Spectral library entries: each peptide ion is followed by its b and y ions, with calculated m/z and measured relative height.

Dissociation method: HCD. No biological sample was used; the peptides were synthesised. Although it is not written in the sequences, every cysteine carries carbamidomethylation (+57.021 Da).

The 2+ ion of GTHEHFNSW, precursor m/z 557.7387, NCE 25
[159.076,37] [b2]
[205.097,528] [y1]
[292.129,695] [y2]
[296.135,86] [b3]
[355.156,55] [b6^2+]
[406.172,103] [y3]
[412.178,452] [b7^2+]
[425.178,111] [b4]
[455.694,999] [b8^2+]
[478.704,329] [y7^2+]
[529.228,36] [y8^2+]
[553.241,67] [y4]
[562.237,275] [b5]
[690.299,63] [y5]
[709.305,352] [b6]
[819.342,101] [y6]
[823.348,607] [b7]
[910.380,503] [b8]
[956.401,97] [y7]

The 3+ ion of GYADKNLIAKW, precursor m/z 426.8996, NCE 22
[205.097,999] [y1]
[221.092,231] [b2]
[259.160,18] [y4^2+]
[292.129,858] [b3]
[333.192,43] [y2]
[404.229,374] [y3]
[436.771,39] [y7^2+]
[494.285,65] [y8^2+]
[517.313,112] [y4]
[529.803,789] [y9^2+]
[537.801,48] [b10^2+]
[762.378,169] [b7]

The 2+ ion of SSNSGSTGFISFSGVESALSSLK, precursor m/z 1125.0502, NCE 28
[147.113,68] [y1]
[260.197,43] [y2]
[289.114,53] [b3]
[347.229,108] [y3]
[376.146,57] [b4]
[434.261,251] [y4]
[520.200,57] [b6]
[547.345,120] [y5]
[705.414,173] [y7]
[825.337,154] [b9]
[834.457,219] [y8]
[938.421,158] [b10]
[990.547,275] [y10]
[1025.453,54] [b11]
[1077.579,504] [y11]
[1224.647,307] [y12]
[1311.679,999] [y13]
[1424.763,503] [y14]
[1571.832,155] [y15]
[1628.853,263] [y16]
[1729.901,117] [y17]